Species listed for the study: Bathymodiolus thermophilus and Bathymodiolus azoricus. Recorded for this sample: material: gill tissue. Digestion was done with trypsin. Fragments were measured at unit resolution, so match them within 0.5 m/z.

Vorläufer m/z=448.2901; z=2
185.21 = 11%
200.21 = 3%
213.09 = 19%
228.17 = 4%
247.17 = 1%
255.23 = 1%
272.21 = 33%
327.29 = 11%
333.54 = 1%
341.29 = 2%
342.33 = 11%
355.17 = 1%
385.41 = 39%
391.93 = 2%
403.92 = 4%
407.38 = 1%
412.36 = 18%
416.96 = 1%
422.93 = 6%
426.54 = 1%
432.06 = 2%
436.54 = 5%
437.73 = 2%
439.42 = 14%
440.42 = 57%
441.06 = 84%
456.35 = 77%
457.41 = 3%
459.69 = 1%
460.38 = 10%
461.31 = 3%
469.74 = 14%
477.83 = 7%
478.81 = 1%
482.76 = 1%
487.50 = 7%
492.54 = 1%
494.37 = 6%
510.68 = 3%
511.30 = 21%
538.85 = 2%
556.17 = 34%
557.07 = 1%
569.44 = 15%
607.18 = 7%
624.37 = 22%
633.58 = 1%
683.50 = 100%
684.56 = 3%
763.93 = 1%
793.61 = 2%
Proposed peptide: LVNIAIPR
Probability: 99%
Modified residues: none | Molecular formula: C41H74N12O10 | Precursor mass error: +0.6 ppm | Share of listed intensity explained: 68% | Backbone bonds with an ion: 5 of 7 | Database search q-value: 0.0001 | Measured neutral mass: 894.566 Da | Residues whose order the peaks leave open: L1-V2, P7-R8
Peak identities: 272.21 -> y2 | 385.41 -> y3 | 456.35 -> y4 | 569.44 -> y5 | 683.50 -> y6 | 342.33 -> y6²⁺ | 213.09 -> b2 | 327.29 -> b3 | 440.42 -> b4 | 511.30 -> b5 | 624.37 -> b6 | 494.37 -> b5-NH3 | 185.21 -> a2 | 412.36 -> a4 | 439.42 -> p-H2O²⁺ | 457.41 -> y4+i | 684.56 -> y6+i